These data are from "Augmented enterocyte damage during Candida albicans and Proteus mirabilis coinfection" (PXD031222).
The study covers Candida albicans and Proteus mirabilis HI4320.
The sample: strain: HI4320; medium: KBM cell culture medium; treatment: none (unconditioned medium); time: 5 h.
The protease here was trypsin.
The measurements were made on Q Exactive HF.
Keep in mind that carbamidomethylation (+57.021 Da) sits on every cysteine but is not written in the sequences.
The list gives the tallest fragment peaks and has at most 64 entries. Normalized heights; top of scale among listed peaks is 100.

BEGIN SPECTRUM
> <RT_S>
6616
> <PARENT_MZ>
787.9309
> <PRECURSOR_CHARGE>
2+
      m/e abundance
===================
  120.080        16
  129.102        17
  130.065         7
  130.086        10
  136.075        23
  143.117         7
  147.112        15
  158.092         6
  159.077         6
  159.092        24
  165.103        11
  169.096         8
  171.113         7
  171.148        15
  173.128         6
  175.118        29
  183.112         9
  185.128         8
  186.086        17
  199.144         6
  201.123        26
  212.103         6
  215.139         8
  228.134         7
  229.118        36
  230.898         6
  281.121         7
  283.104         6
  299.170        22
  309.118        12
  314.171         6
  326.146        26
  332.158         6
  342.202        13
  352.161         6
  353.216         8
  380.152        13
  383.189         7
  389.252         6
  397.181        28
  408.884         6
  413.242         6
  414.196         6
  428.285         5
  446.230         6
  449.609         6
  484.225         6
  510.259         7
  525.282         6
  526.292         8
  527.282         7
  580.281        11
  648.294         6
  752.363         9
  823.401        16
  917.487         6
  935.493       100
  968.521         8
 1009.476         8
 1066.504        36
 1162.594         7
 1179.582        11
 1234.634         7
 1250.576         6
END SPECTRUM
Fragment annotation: y(1) +R (175.12) | y(3) +TL (389.25) | y(8) (935.49) | b(2) +VE (229.12) | b(3) +I (342.20) | b(4) +A (413.24) | b(5) +N (527.28) | y(1)-NH3 (158.09) | y(8)-H2O (917.49) | b(5)-NH3 (510.26) | a(2) (201.12) | internal-IAN (299.17) | internal-EIA (314.17) | internal-PAY (332.16) | internal-PAYTNT (648.29) | immonium Y (136.08)
Possible peptides:
1. VEIANIPAYTNTLR (prob. 99%)
Chemical formula: C70H115N19O22; Calculated monoisotopic mass: 1573.8464 Da; Intensity explained: 38%; Cleavages seen: 7 of 13; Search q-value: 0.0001; From protein: Nucleotidyl transferase AbiEii/AbiGii toxin family protein (PMI2316, B4F2G4); Protein's organism: Proteus mirabilis